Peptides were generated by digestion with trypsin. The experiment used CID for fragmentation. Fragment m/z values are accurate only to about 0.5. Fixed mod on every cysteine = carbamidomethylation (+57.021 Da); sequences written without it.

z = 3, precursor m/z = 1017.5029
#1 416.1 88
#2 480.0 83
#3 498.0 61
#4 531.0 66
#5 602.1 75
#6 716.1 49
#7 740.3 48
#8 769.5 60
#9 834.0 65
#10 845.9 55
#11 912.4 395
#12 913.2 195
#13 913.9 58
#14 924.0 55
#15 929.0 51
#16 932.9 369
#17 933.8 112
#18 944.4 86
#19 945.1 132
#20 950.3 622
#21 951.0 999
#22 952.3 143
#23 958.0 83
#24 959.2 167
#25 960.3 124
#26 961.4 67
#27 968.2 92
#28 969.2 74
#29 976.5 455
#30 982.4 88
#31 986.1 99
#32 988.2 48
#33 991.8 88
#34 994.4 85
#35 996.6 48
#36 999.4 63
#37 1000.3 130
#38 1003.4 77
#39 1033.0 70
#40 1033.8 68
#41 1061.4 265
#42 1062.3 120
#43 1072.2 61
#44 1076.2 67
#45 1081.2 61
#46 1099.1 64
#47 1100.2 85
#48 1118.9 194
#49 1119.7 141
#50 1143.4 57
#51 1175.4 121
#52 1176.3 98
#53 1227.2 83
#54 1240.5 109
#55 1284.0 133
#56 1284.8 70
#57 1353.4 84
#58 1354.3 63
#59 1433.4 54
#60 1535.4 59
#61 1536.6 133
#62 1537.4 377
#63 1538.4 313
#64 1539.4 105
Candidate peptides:
- SNPWSELDGLQPETTIINEHLGNINMK, probability 90%
Chemical formula: C132H208N36O45S
Calculated monoisotopic mass: 3049.4815 Da
Mass error: +1.8 ppm
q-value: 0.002
Observed mass: 3049.487 Da
Peak identities: 976.5 y17++ | 1033.0 y18++ +L | 1061.4 y19++ +G | 1118.9 y20++ +D | 1175.4 y21++ +L | 1240.5 y22++ +E | 1284.0 y23++ +S | 951.0 y25+++ +PW | 1536.6 b14-H2O | 932.9 b17-H2O++